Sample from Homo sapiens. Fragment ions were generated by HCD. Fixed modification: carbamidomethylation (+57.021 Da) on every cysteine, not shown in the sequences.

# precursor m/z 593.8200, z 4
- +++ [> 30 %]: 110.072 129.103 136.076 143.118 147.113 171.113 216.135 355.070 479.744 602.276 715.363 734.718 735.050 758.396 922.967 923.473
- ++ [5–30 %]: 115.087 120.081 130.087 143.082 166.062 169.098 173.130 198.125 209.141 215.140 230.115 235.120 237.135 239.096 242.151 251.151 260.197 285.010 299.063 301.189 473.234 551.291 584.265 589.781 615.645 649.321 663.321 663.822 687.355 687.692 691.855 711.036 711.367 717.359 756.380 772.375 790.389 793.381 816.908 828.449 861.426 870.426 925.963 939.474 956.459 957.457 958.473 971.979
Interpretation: VAAASKPHVEIRQDGDQFYIK
Conf.: probable, 90%
PTMs: none; Formula: C106H166N30O32; Theoretical neutral mass: 2371.2284 Da; Backbone bonds with an ion: 10 of 20; Protein: Cellular retinoic acid-binding protein 1 (CRABP1, P29762); Location: 34-54; Organism: Homo sapiens; Precursor neutral mass: 2371.251 Da
Fragment matches:
- 110.07: imm H
- 120.08: imm F
- 129.10: y1-H2O
- 130.09: y1-NH3
- 136.08: imm Y
- 143.12: a2
- 147.11: y1
- 171.11: b2
- 230.12: int. AAS
- 242.15: b3
- 260.20: y2
- 551.29: y19++++
- 615.65: y15+++
- 687.36: y17+++
- 687.69: y17+++ iso1
- 691.86: y11++
- 711.04: y18+++
- 711.37: y18+++ iso1
- 734.72: y19+++
- 735.05: y19+++ iso1
- 756.38: y12++
- 758.40: y20+++
- 870.43: y7
- 922.97: y15++
- 923.47: y15++ iso1